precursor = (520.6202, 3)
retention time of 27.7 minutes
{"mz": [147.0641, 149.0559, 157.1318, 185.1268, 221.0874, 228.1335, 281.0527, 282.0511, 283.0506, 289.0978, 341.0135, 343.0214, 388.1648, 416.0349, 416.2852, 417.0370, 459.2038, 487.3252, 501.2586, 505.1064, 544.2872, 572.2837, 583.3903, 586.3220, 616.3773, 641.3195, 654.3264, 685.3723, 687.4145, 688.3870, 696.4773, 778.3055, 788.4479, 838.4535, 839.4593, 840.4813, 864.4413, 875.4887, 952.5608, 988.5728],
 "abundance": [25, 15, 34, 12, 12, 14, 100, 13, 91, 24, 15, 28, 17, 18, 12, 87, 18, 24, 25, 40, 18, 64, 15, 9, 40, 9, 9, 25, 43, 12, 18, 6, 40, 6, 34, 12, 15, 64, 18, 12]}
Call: AIC[Carbamidomethyl]GAVISTAEAVGIK, very strong, 99%
PTMs: carbamidomethylation on C3; Formula: C67H118N18O22S; Mass error: -0.1 ppm; Cleavages seen: 8 of 15; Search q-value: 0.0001; Order taken from the database: A1-I2, C3-V6, V13-K16
Fragment annotation: y9 (875.4887), b6 (572.2837), y7 (687.4145), y6 (616.3773), y8 (788.4479), a2 (157.1318), b7 (685.3723), internal C[Carbamidomethyl]GA (289.0978), y5 (487.3252), internal C[Carbamidomethyl]GAV (388.1648), internal GAV (228.1335), b2 (185.1268), y4 (416.2852), y10 (988.5728)

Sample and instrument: Enzyme: trypsin. Spectrometer: TripleTOF 6600+.